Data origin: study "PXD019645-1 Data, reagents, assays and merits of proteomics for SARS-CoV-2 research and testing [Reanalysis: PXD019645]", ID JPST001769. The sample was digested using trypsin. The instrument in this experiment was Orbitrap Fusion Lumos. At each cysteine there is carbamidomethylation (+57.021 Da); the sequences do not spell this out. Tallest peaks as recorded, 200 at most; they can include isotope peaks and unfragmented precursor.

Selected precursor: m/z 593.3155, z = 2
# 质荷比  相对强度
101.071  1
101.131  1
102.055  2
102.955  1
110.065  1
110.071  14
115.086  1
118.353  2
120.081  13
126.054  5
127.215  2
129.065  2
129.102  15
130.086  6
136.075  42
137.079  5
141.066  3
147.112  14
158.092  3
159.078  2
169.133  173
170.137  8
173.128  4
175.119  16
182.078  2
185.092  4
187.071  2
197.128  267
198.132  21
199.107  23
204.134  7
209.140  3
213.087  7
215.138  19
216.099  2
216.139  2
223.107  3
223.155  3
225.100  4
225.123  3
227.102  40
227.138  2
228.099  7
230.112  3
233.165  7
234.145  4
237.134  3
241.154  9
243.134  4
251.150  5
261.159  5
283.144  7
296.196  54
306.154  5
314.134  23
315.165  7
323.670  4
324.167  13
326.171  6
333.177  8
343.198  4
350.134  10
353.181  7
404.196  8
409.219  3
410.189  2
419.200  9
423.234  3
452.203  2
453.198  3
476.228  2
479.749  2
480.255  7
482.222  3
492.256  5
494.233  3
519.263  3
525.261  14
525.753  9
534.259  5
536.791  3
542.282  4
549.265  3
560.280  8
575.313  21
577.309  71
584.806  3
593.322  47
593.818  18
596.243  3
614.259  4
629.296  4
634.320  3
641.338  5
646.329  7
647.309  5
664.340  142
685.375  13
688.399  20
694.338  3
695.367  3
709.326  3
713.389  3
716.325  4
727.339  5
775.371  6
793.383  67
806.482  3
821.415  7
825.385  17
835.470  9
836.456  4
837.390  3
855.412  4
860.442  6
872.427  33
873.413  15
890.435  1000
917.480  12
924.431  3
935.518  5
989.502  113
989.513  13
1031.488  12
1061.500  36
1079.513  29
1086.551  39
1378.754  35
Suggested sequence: VPVPESPAFSR 99%
PTMs: none
Chemical formula: C54H84N14O16
Calculated monoisotopic mass: 1184.6190 Da
Backbone bonds with an ion: 9 of 10
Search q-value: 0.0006
Residues whose order the peaks leave open: F9-S10
Fragment annotation: 102.055 -> immonium E; 120.081 -> immonium F; 158.092 -> y1-17; 169.133 -> a2; 170.137 -> a2 isotope; 175.119 -> y1; 185.092 -> int. SP; 197.128 -> b2; 198.132 -> b2 isotope; 199.107 -> int. PE-28; 227.102 -> int. PE; 296.196 -> b3; 314.134 -> int. PES; 323.670 -> y6-18^2; 326.171 -> int. VPE; 409.219 -> y3; 480.255 -> y4; 482.222 -> int. PESPA; 560.280 -> y5-17; 577.309 -> y5; 584.806 -> prec-17^2; 629.296 -> int. PESPAF; 646.329 -> y6-18; 647.309 -> y6-17; 664.340 -> y6; 775.371 -> y7-18; 793.383 -> y7; 872.427 -> y8-18; 873.413 -> y8-17; 890.435 -> y8; 989.502 -> y9; 1086.551 -> y10